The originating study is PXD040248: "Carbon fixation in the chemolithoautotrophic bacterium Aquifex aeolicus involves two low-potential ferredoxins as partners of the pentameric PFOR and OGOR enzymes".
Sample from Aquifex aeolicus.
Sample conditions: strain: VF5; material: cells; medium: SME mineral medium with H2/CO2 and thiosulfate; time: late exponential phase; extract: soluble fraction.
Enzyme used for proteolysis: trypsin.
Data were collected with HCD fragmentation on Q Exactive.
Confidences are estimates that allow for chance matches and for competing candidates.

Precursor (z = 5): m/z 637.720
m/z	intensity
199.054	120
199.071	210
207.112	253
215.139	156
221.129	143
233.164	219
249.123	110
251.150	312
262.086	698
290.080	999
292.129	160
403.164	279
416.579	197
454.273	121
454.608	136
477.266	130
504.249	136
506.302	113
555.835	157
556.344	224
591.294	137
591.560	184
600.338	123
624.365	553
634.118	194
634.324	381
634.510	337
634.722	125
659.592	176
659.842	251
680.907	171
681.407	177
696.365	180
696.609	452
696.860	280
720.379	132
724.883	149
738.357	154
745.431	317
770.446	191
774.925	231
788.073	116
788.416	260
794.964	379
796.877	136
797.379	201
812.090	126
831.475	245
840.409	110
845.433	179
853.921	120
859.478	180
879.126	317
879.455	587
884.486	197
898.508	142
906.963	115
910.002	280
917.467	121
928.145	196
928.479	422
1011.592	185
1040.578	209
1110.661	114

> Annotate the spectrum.
internal FT-CO: 221.129
internal FT: 249.123
internal IH: 251.150
a2+: 262.086
b2+: 290.080
internal YQ: 292.129
b3+: 403.164
y11+++: 416.579
y12+++: 454.273
y12+++ M+1: 454.608
y9++: 506.302
y10++: 555.835
y11++: 624.365
prec-H2O^5: 634.118
prec-NH3^5: 634.324
y12++: 680.907
y12++ M+1: 681.407
y13++: 745.431
y7+: 770.446
y20+++: 788.073
y14++: 794.964
y22+++: 845.433
y15++: 859.478
y23+++: 879.126
y23+++ M+1: 879.455
y8+: 898.508
y16++: 910.002
y24+++: 928.145
y24+++ M+1: 928.479
y9+: 1011.592
y10+: 1110.661

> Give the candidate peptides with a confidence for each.
C(cam)EIFTTAHDYQTEVEIHVLQGERPLAK
Confidence in the match: almost certain
Other candidates: nothing close

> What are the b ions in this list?
b2 and b3.

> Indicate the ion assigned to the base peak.
The ion b2+ accounts for m/z 290.080: the first 2 residues (CE), charge 1+.

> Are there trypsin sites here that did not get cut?
Zero missed sites.